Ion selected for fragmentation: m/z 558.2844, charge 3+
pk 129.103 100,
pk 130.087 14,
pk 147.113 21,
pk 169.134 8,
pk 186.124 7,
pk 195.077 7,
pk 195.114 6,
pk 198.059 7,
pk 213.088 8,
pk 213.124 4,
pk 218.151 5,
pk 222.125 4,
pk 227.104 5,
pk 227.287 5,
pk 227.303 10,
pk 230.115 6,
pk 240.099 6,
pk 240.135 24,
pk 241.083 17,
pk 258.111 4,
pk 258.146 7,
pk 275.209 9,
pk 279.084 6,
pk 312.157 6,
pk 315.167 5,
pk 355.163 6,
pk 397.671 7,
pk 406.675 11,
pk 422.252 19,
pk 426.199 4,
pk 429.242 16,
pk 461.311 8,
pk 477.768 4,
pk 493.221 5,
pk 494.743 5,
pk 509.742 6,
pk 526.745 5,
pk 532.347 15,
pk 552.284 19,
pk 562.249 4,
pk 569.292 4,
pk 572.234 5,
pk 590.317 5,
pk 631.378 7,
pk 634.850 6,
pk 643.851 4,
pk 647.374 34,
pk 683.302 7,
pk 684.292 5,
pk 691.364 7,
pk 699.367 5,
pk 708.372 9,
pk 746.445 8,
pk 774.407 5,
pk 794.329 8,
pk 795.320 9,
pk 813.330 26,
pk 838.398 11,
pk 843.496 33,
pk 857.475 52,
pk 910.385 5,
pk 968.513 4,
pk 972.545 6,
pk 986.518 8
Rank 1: QEEEGKEPVDASVKK (confident)
PTMs: none; Chemical formula: C70H117N19O28; Theoretical neutral mass: 1671.8315 Da; Matched intensity: 66%; Organism: Arabidopsis thaliana; Residues the ladder does not order: Q1-E2, E4-K6, S12-V13
Ions assigned: 129.103 (y1-H2O) | 130.087 (y1-NH3) | 147.113 (y1) | 186.124 (int(GK)) | 227.104 (int(EP)) | 230.115 (a2) | 240.099 (b2-H2O) | 240.135 (int(KE-H2O)) | 241.083 (b2-NH3) | 258.111 (b2) | 258.146 (int(KE)) | 275.209 (y2) | 312.157 (int(PVD)) | 315.167 (int(EGK)) | 406.675 (b7-H2O++) | 422.252 (y8++) | 461.311 (y4) | 477.768 (y9-H2O++) | 532.347 (y5) | 552.284 (prec-H2O+++) | 562.249 (b10-H2O++) | 569.292 (int(PVDASV)) | 634.850 (y12-H2O++) | 643.851 (y12++) | 647.374 (y6) | 683.302 (b6-H2O) | 684.292 (b6-NH3) | 699.367 (y13-H2O++) | 708.372 (y13++) | 746.445 (y7) | 813.330 (b7-NH3) | 843.496 (y8) | 910.385 (b8-NH3) | 972.545 (y9)

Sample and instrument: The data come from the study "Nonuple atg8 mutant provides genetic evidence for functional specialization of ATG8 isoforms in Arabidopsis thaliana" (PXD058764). organism=Arabidopsis thaliana. The sample: strain: Col-0; material: seedlings, 7-day-old; extract: streptavidin pull-down of biotinylated proteins, on-bead trypsin digest. Peptides were produced with trypsin as the protease. Mass spectrometer Orbitrap Exploris 480, fragmentation HCD.